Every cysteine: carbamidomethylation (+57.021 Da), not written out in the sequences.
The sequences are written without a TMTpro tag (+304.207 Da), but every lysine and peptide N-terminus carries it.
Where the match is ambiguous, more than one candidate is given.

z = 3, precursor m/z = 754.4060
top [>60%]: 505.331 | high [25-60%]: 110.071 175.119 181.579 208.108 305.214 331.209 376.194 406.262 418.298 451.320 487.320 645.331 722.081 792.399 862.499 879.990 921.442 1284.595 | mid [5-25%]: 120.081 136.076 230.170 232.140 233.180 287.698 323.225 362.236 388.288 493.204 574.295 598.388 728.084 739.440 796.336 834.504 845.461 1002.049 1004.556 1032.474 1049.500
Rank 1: TPS[Phospho]DVKELVLDNSR - 60%
Annotation:
175.119 → y1+
305.214 → whole tag
376.194 → y3+
406.262 → b1+

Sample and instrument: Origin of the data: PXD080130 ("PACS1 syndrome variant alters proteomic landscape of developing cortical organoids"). Sample: Homo sapiens. Organoids were sonicated and digested with trypsin on S-Traps, then labelled in five TMTpro 16-plexes with a pooled reference channel. Peptides were split for high-pH reverse-phase fractionation (8 fractions) and Fe-NTA phosphopeptide enrichment (5 fractions), then analysed on an Orbitrap Fusion Lumos. Protein cleavage by trypsin. Fragment spectra were generated by HCD and measured on Orbitrap Fusion Lumos.